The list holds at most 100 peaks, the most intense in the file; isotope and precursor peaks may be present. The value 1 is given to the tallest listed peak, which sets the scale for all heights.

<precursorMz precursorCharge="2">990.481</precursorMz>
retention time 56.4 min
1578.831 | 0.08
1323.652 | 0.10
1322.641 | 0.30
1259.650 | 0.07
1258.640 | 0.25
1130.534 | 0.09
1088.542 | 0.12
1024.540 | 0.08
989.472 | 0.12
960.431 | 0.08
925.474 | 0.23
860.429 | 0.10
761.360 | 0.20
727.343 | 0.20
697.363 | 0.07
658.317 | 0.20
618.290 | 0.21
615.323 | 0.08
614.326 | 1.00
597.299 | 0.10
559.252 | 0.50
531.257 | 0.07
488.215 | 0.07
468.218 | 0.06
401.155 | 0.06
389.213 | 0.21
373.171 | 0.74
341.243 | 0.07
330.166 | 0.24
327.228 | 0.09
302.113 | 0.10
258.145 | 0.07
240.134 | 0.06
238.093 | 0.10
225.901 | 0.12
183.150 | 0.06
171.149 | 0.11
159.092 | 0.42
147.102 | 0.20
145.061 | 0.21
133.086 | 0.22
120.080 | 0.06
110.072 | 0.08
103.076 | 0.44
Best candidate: [+43.0058]-TIDWVSFVEVM[+15.9949]PQNQK
Posterior probability: 90%
Elemental formula: C88H134N22O28S
Monoisotopic mass: 1978.9459 Da
Intensity explained: 70%
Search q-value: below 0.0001
Precursor neutral mass: 1978.947 Da
Order taken from the database: S6-F7, V8-E9, P12-Q13, N14-K16
Marked peaks: 389.213 = y3, 614.326 = y5, 761.360 = y6, 860.429 = y7, 1088.542 = y9, 1322.641 = y11, 145.061 = b1, 258.145 = b2, 373.171 = b3, 559.252 = b4, 658.317 = b5, 597.299 = y5-NH3, 697.363 = y6-CH4SO, 925.474 = y8-CH4SO, 1024.540 = y9-CH4SO, 1258.640 = y11-CH4SO, 240.134 = b2-H2O, 727.343 = b6-H2O, 531.257 = a4, 302.113 = internal DW, 468.218 = internal PQNQ, 488.215 = internal DWVS, 120.080 = F immonium, 159.092 = W immonium, 1259.650 = y11-CH4SO isotope, 1323.652 = y11 isotope

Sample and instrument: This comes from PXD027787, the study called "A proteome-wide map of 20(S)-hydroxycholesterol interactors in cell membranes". Taxon: Mus musculus. Sample details: strain: NIH3T3; material: cell lysate; extract: biotinylated 20(S)-hydroxycholesterol probe pulldown. The digestion used trypsin. For these spectra the fragmentation method was HCD.